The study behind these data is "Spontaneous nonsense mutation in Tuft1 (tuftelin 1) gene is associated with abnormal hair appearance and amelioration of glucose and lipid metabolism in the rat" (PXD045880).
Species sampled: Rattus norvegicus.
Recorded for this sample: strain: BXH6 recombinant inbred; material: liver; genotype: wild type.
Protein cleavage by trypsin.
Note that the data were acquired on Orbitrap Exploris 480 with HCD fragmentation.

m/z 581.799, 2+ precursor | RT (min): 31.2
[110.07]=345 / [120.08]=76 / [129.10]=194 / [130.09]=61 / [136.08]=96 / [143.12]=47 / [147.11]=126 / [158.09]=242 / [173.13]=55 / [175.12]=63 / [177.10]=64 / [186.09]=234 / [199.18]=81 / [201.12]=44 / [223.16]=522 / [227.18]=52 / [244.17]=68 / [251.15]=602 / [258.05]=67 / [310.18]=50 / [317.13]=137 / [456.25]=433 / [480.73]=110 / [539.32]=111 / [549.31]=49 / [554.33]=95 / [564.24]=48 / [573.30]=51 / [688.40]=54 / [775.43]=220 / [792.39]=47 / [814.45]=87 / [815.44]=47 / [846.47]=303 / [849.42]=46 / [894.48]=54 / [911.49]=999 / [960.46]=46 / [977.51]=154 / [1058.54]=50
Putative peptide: NAMASTAQQLK
Reliability: firm, 99%
Monoisotopic mass: 1161.5812 Da; Bonds covered: 5 of 10; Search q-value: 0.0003; From protein: Inhibitor of nuclear factor kappa-B kinase subunit beta (Ikbkb, Q9QY78); Organism: Rattus norvegicus; Measured neutral mass: 1161.583 Da
Assigned peaks: 129.10 (y1-H2O) | 130.09 (y1-NH3) | 147.11 (y1) | 158.09 (a2) | 186.09 (b2) | 317.13 (b3) | 688.40 (y6) | 775.43 (y7) | 846.47 (y8) | 977.51 (y9)